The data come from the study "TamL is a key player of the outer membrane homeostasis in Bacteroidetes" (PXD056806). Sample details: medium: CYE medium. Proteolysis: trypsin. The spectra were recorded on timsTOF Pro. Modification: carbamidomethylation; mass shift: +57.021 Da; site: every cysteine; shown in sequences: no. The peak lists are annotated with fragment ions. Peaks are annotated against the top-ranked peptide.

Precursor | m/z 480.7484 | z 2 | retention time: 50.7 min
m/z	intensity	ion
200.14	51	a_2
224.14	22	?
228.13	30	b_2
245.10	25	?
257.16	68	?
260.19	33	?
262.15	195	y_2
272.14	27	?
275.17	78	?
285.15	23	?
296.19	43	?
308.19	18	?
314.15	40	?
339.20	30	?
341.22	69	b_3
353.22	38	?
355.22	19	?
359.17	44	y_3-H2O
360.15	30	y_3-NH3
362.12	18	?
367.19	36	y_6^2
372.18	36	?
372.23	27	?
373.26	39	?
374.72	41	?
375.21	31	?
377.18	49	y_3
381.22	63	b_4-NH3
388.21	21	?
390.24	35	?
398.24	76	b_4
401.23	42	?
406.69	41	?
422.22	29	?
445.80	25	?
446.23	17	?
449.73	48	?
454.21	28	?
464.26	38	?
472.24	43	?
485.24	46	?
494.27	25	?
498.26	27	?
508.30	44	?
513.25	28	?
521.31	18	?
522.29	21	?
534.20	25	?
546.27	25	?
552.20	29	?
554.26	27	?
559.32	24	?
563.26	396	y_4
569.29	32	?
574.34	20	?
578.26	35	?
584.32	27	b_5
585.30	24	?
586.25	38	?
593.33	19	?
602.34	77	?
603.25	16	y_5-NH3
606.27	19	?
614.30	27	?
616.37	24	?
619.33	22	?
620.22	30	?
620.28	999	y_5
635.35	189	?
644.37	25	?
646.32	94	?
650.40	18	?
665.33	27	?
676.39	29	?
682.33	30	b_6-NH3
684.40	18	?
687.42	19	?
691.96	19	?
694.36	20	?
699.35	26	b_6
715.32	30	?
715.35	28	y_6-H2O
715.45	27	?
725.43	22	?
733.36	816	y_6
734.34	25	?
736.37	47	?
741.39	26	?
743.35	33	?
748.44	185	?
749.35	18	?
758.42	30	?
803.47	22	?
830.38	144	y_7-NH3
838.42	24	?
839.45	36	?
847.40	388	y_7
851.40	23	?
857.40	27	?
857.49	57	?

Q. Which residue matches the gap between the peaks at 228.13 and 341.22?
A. Spacing 113.09 -> leucine or isoleucine (L/I), residue mass 113.08.

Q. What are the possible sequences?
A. LNLGWDSR
Assignment confidence: secure, 99%

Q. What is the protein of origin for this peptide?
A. Iron complex outermembrane recepter protein (SAMN05444388_101540, A0A1M5GRV9), residues 565 to 572.

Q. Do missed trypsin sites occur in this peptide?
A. No site was missed.

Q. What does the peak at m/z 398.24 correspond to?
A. The peak at m/z 398.24 is the ion b_4, which here means the first 4 residues (LNLG), charge 1+.

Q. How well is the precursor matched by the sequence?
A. The error is -0.2 ppm relative to the theoretical m/z of 480.7485.